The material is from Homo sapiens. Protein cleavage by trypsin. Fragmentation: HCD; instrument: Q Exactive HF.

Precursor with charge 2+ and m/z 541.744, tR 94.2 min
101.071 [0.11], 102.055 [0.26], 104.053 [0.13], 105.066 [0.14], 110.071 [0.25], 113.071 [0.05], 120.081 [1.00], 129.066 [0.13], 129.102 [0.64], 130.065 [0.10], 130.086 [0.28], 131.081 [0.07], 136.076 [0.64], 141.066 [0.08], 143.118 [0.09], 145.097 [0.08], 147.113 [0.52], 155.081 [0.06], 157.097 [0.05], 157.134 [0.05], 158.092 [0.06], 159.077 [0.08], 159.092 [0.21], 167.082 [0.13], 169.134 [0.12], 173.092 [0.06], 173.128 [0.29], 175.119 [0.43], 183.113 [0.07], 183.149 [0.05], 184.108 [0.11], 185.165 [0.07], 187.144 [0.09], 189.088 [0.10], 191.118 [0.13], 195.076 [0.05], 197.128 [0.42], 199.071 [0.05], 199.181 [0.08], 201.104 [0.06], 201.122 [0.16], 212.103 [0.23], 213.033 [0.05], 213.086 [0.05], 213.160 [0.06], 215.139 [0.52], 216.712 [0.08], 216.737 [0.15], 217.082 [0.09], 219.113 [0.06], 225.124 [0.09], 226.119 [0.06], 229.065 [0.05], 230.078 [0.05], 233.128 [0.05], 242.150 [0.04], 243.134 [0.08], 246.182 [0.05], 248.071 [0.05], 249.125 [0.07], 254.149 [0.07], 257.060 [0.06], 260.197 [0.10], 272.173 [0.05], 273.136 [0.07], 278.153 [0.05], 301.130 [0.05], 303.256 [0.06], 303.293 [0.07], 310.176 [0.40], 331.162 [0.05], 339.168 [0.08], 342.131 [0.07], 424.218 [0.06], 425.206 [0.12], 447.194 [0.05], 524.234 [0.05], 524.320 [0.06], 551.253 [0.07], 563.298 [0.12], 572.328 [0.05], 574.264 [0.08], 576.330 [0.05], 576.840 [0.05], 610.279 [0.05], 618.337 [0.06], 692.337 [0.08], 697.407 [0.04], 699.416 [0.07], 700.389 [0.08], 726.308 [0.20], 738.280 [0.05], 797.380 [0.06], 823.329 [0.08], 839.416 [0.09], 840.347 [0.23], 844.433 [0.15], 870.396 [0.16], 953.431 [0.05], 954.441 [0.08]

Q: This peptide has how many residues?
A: Length: 8 residues.

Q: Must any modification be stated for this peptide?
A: Nope.

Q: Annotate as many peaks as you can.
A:
- a1, 102.055
- y1-H2O, 129.102
- y1-NH3, 130.086
- imm. Y, 136.076
- y1, 147.113
- imm. W, 159.092
- a2, 215.139
- b2-H2O, 225.124
- b2, 243.134
- y2, 310.176
- b3-H2O, 339.168
- y3, 425.206
- y5, 726.308
- y6-NH3, 823.329
- y6, 840.347
- y7, 953.431

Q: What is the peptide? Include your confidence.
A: ELNWDDYK, 99%

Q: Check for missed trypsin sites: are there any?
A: Zero missed sites.

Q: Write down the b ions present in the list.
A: b2.

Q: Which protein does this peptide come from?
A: Glycerol-3-phosphate dehydrogenase, mitochondrial (GPD2, P43304), residues 580 to 587.